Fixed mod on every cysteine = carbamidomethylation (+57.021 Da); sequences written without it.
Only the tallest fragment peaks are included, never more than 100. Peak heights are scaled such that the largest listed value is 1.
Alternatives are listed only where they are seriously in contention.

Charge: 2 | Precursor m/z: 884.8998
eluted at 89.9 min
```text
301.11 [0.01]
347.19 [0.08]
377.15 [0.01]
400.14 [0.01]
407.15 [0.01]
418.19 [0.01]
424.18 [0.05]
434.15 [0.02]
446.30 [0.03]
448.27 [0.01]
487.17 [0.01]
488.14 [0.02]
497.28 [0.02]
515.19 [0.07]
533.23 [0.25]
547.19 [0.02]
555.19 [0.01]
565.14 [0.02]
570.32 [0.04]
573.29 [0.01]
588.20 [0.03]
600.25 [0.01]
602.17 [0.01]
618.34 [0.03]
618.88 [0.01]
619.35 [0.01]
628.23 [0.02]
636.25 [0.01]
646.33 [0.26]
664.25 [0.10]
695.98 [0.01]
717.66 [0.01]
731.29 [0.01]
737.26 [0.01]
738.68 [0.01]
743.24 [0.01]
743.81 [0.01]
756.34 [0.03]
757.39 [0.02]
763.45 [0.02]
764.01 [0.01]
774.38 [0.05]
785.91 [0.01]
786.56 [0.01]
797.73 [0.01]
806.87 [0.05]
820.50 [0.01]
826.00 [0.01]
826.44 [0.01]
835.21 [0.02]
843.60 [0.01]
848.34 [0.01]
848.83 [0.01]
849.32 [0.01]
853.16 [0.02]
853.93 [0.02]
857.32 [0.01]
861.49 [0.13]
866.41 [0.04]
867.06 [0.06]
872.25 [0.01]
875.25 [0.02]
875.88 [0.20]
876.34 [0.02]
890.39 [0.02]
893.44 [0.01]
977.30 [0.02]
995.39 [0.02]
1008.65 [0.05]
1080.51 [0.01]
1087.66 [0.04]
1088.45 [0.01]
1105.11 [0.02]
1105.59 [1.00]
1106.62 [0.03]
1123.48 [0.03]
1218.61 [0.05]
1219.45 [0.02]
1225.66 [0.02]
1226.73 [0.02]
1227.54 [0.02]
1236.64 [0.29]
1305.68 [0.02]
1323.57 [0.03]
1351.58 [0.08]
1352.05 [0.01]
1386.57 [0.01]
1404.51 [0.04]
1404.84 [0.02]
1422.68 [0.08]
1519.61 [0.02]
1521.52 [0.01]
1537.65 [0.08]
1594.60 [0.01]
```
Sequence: VGTCDMPFSQLSVDGR
Assignment confidence: very strong
Species: Prymnesium parvum; Stretches of unproven order: V1-G2, T3-C4, L11-S12, G15-R16
Matched peaks: y3 = 347.19, y4 = 446.30, b5-H2O = 515.19, b5 or y5 = 533.23, y6 = 646.33, b6 = 664.25, y7 = 774.38, y14^2 = 806.87, y8 = 861.49, precursor-H2O^2 = 875.88, b8-H2O = 890.39, b9-H2O = 977.30, y9 = 1008.65, y10-H2O = 1087.66, y10 = 1105.59, y10 iso1 = 1106.62, b10 = 1123.48, y11 = 1236.64, b12 = 1323.57, y12 = 1351.58, b13-H2O = 1404.51, b13 = 1422.68, b14 = 1537.65

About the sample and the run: Organism(s): Prymnesium parvum. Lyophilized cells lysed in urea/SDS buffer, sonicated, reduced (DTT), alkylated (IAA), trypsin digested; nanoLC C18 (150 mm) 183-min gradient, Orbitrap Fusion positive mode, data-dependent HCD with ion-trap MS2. Recorded for this sample: strain: 12B1; material: lyophilized cell pellet; extract: tryptic peptides (urea/SDS lysate). The peptides come from proteins digested with trypsin. Fragmentation: CID; instrument: Orbitrap Fusion. Fragment masses are of low resolution, good to about 0.5 m/z.